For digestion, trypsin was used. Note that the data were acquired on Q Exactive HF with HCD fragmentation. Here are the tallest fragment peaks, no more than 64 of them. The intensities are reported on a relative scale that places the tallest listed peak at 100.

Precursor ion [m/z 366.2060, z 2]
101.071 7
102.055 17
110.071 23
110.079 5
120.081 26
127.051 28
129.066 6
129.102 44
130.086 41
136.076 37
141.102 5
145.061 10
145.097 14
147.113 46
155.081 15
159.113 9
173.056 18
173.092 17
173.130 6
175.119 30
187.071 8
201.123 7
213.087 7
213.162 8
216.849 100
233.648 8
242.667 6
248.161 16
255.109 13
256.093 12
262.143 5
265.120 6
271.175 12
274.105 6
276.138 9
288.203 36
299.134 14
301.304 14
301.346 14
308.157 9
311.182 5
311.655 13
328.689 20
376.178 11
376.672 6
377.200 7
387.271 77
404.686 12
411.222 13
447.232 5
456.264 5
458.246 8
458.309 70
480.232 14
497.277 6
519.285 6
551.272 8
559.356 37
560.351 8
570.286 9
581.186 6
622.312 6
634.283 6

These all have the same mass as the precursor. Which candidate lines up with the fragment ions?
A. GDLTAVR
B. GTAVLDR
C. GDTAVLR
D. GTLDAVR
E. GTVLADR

(C)
Matching the b and y ions to the spectrum gives 3 for A, 1 for B, 7 for C, 1 for D and 1 for E.

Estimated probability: 0.98
Marked peaks: 175.119 is y1; 288.203 is y2; 387.271 is y3; 458.309 is y4; 559.356 is y5; 173.056 is b2; 274.105 is b3; 271.175 is y2-NH3; 328.689 is y6-H2O++; 256.093 is b3-H2O; 145.061 is a2